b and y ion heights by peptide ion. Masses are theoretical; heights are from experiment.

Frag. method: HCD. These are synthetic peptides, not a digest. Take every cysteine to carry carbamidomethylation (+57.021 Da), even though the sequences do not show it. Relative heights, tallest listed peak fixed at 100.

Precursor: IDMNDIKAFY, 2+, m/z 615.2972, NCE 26
182.081 99 y1
229.118 100 b2
329.150 35 y2
360.159 13 b3
400.187 5 y3
435.721 1 y7++
451.226 11 b8++
474.202 16 b4
501.242 51 y8++
524.760 7 b9++
528.282 44 y4
558.755 4 y9++
589.229 26 b5
641.366 28 y5
702.313 11 b6
756.393 29 y6
830.408 4 b7
870.436 47 y7
901.445 30 b8
1001.476 54 y8
1048.513 35 b9
1116.503 51 y9

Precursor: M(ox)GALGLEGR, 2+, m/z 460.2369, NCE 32
175.119 5 y1
205.064 55 b2
232.140 23 y2
276.101 49 b3
322.690 2 y6++
361.183 17 y3
389.185 2 b4
446.207 1 b5
474.267 14 y4
531.289 100 y5
644.373 82 y6
715.410 22 y7
772.431 28 y8

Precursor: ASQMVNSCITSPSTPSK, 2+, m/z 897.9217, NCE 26
147.113 3 y1
234.145 3 y2
287.135 31 b3
331.198 73 y3
418.175 43 b4
432.245 9 y4
517.244 41 b5
519.277 4 y5
616.330 87 y6
631.287 12 b6
703.362 41 y7
718.319 9 b7
754.858 2 y14++
804.410 49 y8
818.887 11 y15++
862.403 3 y16++
878.349 6 b8
917.494 21 y9
991.434 9 b9
1077.525 30 y10
1092.481 8 b10
1164.557 40 y11
1179.513 11 b11
1278.599 100 y12
1363.598 2 b13
1377.668 34 y13
1464.646 6 b14
1508.708 12 y14